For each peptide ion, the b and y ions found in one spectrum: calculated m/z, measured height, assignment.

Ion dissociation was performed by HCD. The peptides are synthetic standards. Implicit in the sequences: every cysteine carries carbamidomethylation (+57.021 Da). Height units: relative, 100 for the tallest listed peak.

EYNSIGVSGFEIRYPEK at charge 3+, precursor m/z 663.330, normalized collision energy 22
147.11	1	y1
293.11	3	b2
373.21	1	y3
407.16	2	b3
467.75	1	y7^2
494.19	2	b4
536.27	1	y4
541.29	1	y8^2
569.80	3	y9^2
607.27	1	b5
613.31	16	y10^2
662.85	8	y11^2
691.36	100	y12^2
692.37	31	y5
747.90	18	y13^2
791.42	14	y14^2
805.46	1	y6
808.39	1	b14^2
848.44	20	y15^2
856.92	1	b15^2
929.97	1	y16^2
934.50	1	y7
1138.59	1	y9
1225.62	1	y10

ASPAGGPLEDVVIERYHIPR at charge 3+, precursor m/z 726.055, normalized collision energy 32
159.08	5	b2
175.12	2	y1
256.13	1	b3
272.17	5	y2
327.17	2	b4
542.31	1	y8^2
591.84	1	y9^2
641.37	14	y10^2
698.89	8	y11^2
763.41	9	y12^2
819.95	2	y13^2
868.48	35	y14^2
896.99	25	y15^2
925.50	100	y16^2
961.02	60	y17^2
1009.54	17	y18^2

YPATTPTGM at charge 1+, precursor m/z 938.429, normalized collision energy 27
150.06	3	y1
261.12	11	b2
308.13	7	y3
332.16	10	b3
405.18	100	y4
433.21	10	b4
506.23	24	y5
534.26	45	b5
607.28	6	y6
631.31	2	b6
678.31	3	y7
732.36	8	b7
775.37	17	y8
789.38	6	b8

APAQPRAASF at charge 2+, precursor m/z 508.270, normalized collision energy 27
166.09	10	y1
169.10	24	b2
240.13	12	b3
253.12	10	y2
324.16	1	y3
324.68	1	y6^2
346.70	2	b7^2
368.19	22	b4
382.21	3	b8^2
388.71	1	y7^2
395.19	1	y4
424.22	1	y8^2
425.73	7	b9^2
465.25	1	b5
472.75	100	y9^2
551.29	2	y5
621.35	1	b6
648.35	89	y6
692.38	2	b7
763.42	7	b8
776.40	23	y7
847.44	50	y8
850.45	6	b9
944.49	6	y9

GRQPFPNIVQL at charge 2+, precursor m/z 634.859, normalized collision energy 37
132.10	11	y1
214.13	9	b2
260.16	19	y2
342.18	18	b6^2
342.19	18	b3
359.23	3	y3
399.21	16	b7^2
439.24	2	b4
455.75	18	b8^2
505.28	1	b9^2
586.31	46	b5
797.41	100	b7
910.49	63	b8
1009.56	38	b9
1137.62	3	b10

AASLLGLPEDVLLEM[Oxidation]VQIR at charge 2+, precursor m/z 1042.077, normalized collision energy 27
143.08	1	b2
175.12	4	y1
230.11	5	b3
288.20	2	y2
343.20	12	b4
416.26	6	y3
456.28	6	b5
513.30	28	b6
515.33	3	y4
626.39	24	b7
662.37	5	y5
723.44	1	b8
729.39	12	y12^2
785.93	4	y13^2
791.41	9	y6
870.98	2	y15^2
904.49	8	y7
927.52	1	y16^2
1017.58	9	y8
1066.58	2	b11
1116.64	4	y9
1231.67	3	y10
1360.71	2	y11
1457.77	100	y12
1570.85	5	y13
1627.87	16	y14
1740.96	2	y15

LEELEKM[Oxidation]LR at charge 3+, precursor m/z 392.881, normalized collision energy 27
175.12	32	y1
243.13	29	b2
282.17	6	y4^2
288.20	40	y2
346.69	6	y5^2
372.18	7	b3
403.23	37	y6^2
435.24	16	y3
467.75	47	y7^2
532.28	100	y8^2
563.33	23	y4
692.38	26	y5
805.46	13	y6

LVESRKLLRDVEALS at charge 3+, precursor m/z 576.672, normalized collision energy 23
106.05	19	y1
213.16	3	b2
219.13	7	y2
290.17	1	y3
342.20	1	b3
413.76	1	b7^2
419.21	1	y4
605.87	3	b10^2
655.40	1	b11^2
693.91	1	y12^2
719.92	8	b12^2
755.44	100	b13^2
758.43	10	y13^2
807.96	2	y14^2
811.98	77	b14^2